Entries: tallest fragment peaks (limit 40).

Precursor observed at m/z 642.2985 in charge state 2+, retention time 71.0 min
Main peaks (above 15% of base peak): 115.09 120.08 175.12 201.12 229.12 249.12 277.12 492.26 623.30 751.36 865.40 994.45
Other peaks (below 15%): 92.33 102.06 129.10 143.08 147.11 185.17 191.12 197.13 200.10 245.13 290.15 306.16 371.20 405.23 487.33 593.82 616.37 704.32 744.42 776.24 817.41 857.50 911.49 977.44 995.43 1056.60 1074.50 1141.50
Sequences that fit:
* AAFENQMSVMR [firm]
Modified residues: none
Molecular formula: C53H86N16O17S2
Calculated mass: 1282.5798 Da
Mass error: +2.0 ppm
Share of listed intensity explained: 68%
Cleavages seen: 9 of 10
Protein: Phosphatidylinositol 4-kinase type 2-beta (Pi4k2b, Q8CBQ5)
Protein positions: 400-410
Species: Mus musculus
Peak annotations: 102.06 (imm(E)) | 115.09 (a2) | 120.08 (imm(F)) | 143.08 (b2) | 175.12 (y1) | 249.12 (int. FE-CO) | 277.12 (int. FE) | 290.15 (b3) | 306.16 (y2) | 405.23 (y3) | 492.26 (y4) | 623.30 (y5) | 751.36 (y6) | 865.40 (y7) | 994.45 (y8) | 1141.50 (y9)
Another precursor seems to contribute: VEAQLQELQVK/2 at m/z 642.86, with 147.11 (y1) | 229.12 (b2) | 487.33 (y4) | 616.37 (y5) | 744.42 (y6) | 857.50 (y7) | 1056.60 (y9)

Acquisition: The sample analysed here came from Mus musculus. The sample: strain: LLCsr; tumor type: lung cancer; extract: membrane-enriched fraction. Peptides were generated by digestion with trypsin. MS instrument: Q Exactive | fragmentation: HCD.